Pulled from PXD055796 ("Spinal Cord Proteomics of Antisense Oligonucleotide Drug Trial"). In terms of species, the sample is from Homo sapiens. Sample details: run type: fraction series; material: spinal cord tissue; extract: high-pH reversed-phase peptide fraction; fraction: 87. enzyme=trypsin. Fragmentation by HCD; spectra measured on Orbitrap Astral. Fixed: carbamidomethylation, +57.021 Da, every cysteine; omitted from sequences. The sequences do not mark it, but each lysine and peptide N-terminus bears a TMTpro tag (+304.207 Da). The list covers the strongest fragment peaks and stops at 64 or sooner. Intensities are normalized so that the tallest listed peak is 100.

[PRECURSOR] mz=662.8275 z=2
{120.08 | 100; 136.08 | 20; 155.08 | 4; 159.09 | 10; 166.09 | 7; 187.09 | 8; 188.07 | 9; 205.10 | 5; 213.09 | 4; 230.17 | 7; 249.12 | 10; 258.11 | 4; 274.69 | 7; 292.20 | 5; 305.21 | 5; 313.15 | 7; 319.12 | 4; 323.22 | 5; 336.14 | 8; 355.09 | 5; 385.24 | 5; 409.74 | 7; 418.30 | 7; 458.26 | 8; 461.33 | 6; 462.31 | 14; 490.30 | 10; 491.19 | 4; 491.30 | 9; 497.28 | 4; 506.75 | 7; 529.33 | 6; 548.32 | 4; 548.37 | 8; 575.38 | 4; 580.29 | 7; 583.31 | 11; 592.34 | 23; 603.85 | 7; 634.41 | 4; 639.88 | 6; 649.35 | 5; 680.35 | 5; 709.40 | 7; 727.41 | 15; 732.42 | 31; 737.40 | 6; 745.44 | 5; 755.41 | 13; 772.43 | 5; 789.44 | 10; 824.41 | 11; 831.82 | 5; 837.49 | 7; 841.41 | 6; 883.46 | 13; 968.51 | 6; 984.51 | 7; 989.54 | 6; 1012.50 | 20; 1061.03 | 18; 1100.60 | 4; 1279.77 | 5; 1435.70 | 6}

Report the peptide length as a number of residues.
Residues: 7.

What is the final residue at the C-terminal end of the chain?
Residue: phenylalanine (F).

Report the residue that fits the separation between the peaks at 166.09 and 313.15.
Observed 147.06, residue mass 147.07, matched to phenylalanine (F).

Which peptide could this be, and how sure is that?
WTYQEFF (prob. 0.99)

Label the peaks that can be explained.
ion	m/z
Imm-F	120.08
Imm-Y	136.08
Imm-W	159.09
y1	166.09
whole tag	305.21
y2	313.15
b1	491.30
b2	592.34
a3	727.41
b3-H2O	737.40
b3	755.41
b4	883.46
a5	984.51
b5	1012.50

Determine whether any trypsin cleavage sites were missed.
None.

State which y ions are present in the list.
y1 and y2.